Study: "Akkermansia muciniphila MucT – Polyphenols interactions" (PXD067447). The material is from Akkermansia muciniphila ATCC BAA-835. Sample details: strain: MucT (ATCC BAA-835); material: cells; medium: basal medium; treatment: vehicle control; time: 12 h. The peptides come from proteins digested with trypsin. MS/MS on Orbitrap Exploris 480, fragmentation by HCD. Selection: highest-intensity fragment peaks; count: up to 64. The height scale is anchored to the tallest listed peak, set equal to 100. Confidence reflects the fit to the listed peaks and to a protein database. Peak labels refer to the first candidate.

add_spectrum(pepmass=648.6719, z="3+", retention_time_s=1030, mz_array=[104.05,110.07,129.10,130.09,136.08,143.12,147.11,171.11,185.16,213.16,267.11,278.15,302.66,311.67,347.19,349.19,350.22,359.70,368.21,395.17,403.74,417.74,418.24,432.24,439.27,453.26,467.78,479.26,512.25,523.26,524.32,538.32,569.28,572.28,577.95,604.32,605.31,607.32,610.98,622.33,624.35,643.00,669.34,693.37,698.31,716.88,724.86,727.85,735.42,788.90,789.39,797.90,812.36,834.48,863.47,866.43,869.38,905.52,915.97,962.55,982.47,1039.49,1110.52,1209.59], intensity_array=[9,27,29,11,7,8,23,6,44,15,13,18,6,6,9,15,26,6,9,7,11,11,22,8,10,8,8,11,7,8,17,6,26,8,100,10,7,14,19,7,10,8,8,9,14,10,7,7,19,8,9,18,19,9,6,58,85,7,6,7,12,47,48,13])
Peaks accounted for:
- 104.05: immonium M
- 110.07: immonium H
- 129.10: y1-H2O
- 130.09: y1-NH3
- 136.08: immonium Y
- 143.12: internal VA-CO
- 147.11: y1
- 171.11: internal VA
- 185.16: a2
- 213.16: b2
- 267.11: internal HE
- 278.15: y2
- 349.19: y3
- 350.22: b3
- 359.70: b6-NH3(2+)
- 368.21: b6(2+)
- 395.17: internal HEQ
- 417.74: b7(2+)
- 453.26: b8(2+)
- 479.26: b4
- 512.25: y4
- 523.26: internal HEQK
- 538.32: b10(2+)
- 569.28: y5
- 577.95: y16(3+)
- 607.32: b5
- 610.98: y17(3+)
- 643.00: precursor-NH3(3+)
- 669.34: y13(2+)
- 698.31: y6
- 716.88: b14(2+)
- 724.86: y14-NH3(2+)
- 735.42: b6
- 788.90: y15-H2O(2+)
- 789.39: y15-H2O(2+)+i
- 797.90: y15(2+)
- 812.36: y7
- 834.48: b7
- 866.43: y16(2+)
- 869.38: y8
- 905.52: b8
- 915.97: y17(2+)
- 962.55: b9
- 982.47: y9
- 1039.49: y10
- 1110.52: y11
- 1209.59: y12
Best candidate: IVHEQKVAGLGNEGYAMK (very strong)
Modified residues: none | Monoisotopic mass: 1942.9935 Da | Mass error: +0.2 ppm | Share of listed intensity explained: 85% | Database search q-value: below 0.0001 | Protein: beta-N-acetylhexosaminidase (Amuc_1032, B2UQX3) | Location: 43-60 | Species: Akkermansia muciniphila | Measured neutral mass: 1942.994 Da | Order not fixed by the main ion series: none